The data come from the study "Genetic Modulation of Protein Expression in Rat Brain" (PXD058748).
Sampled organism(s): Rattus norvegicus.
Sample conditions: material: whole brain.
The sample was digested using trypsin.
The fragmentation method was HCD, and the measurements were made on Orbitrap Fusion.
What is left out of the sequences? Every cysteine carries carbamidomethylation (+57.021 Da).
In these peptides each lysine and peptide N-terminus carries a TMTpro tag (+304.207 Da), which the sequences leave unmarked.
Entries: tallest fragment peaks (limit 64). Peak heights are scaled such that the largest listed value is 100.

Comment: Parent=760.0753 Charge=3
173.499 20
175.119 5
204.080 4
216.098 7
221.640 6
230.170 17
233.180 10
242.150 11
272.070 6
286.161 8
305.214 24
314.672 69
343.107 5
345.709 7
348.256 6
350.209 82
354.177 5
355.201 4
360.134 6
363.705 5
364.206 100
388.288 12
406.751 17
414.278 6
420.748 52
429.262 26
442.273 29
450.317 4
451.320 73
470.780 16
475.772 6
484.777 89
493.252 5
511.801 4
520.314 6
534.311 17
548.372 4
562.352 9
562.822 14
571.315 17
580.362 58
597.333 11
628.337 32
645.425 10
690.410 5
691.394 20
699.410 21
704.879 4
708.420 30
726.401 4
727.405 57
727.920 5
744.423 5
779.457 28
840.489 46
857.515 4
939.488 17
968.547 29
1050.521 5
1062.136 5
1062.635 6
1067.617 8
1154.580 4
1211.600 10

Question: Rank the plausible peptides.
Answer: HEGVLQVGSQCAQEK (prob. 99%)

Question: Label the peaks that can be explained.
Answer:
* 364.21 = b4^2+
* 484.78 = b6^2+
* 451.32 = y1
* 314.67 = b3^2+
* 580.36 = y2
* 727.41 = b4
* 420.75 = b5^2+
* 840.49 = b5
* 628.34 = b3
* 708.42 = y3
* 442.27 = b1
* 968.55 = b6
* 779.46 = y4
* 305.21 = whole tag
* 699.41 = a4
* 691.39 = y3-17
* 939.49 = y5
* 571.32 = b2
* 534.31 = b7^2+
* 562.82 = b8^2+
* 597.33 = b9-18^2+
* 242.15 = internal LQ
* 1211.60 = y8
* 562.35 = y2-18
* 1067.62 = b7
* 286.16 = b2^2+
* 216.10 = internal SQ
* 345.71 = y3-18^2+
* 414.28 = a1
* 221.64 = b1^2+
* 360.13 = internal QCA
* 475.77 = b6-18^2+
* 690.41 = y3-18
* 1050.52 = y6-17
* 355.20 = b4-18^2+
* 1154.58 = y7

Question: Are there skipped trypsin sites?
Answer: Zero.

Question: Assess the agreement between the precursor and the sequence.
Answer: m/z calculated: 760.0750. Resulting error: +0.4 ppm.